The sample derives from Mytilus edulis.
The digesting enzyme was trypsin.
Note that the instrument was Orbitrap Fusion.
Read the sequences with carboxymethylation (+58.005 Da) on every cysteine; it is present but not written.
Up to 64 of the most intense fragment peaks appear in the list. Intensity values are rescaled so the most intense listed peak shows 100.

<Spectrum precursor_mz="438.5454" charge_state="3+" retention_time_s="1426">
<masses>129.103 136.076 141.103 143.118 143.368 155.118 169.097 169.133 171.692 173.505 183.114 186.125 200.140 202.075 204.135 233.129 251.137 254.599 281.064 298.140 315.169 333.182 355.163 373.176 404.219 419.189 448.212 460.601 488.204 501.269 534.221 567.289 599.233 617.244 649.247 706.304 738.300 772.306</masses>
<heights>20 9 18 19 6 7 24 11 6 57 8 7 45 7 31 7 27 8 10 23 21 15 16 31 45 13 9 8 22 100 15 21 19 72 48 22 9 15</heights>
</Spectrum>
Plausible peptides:
1) DKEDEPVPAEGK (confidence 99%)
Error: -0.2 ppm; Bond coverage: 7 of 11; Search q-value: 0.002; Source protein: MYH6_7 (MEDL_36678, A0A8S3SV11); Stretches of unproven order: D1-E3, P6-V7, G11-K12
Peak labels:
y5	501.269
b5	617.244
y4	404.219
b3	373.176
y2	204.135
y5++	251.137
internal-PA	169.097
internal-PAE	298.140
b4	488.204
y3-H2O	315.169
y1-H2O	129.103
b5-H2O	599.233
internal-PA-CO	141.103
b3-H2O	355.163
y3	333.182
y2-H2O	186.125